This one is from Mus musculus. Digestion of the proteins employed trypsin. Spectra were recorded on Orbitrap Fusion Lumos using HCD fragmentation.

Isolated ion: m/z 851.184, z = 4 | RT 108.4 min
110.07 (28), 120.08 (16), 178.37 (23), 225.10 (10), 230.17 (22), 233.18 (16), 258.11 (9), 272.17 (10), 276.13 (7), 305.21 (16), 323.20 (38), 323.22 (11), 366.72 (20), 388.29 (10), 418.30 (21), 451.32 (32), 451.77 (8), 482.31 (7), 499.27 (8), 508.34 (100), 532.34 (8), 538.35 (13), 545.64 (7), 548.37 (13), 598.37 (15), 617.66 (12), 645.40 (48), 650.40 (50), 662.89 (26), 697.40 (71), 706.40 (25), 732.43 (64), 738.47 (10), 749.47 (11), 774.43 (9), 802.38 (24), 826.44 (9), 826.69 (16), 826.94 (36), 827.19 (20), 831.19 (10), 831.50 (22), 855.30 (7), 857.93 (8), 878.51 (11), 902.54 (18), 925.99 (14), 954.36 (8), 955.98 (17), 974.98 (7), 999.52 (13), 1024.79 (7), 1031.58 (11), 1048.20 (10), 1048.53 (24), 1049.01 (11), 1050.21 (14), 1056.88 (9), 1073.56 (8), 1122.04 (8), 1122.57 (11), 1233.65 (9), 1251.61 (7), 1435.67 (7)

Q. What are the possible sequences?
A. (tmtpro)-INSSGK(tmtpro)ES(ph)PGSSEFFQEAVSHGK(tmtpro), 0.99

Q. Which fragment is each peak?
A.
imm(H)	110.07
imm(F)	120.08
SH internal	225.10
QE internal	258.11
FQ internal	276.13
tag ion	305.21
y3^2+	323.20
y4^2+	366.72
b1	418.30
y1	451.32
y6^2+	451.77
y2	508.34
b2	532.34
b6^2+	598.37
y3	645.40
b7^2+	662.89
b8-H3PO4^2+	697.40
b4	706.40
y4	732.43
b10-H3PO4^2+	774.43
parent-H3PO4^4+	826.69
parent-H3PO4^4+ iso1	826.94
parent-H3PO4^4+ iso2	827.19
y5	831.50
b11-H2O^2+	857.93
y6	902.54
b13-H3PO4^2+	925.99
y15^2+	955.98
b13^2+	974.98
b14-H3PO4^2+	999.52
y7	1031.58
b15^2+	1122.04

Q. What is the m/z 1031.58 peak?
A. The ion at m/z 1031.58 is y7, corresponding to the last 7 residues (EAVSHGK), charge 1+.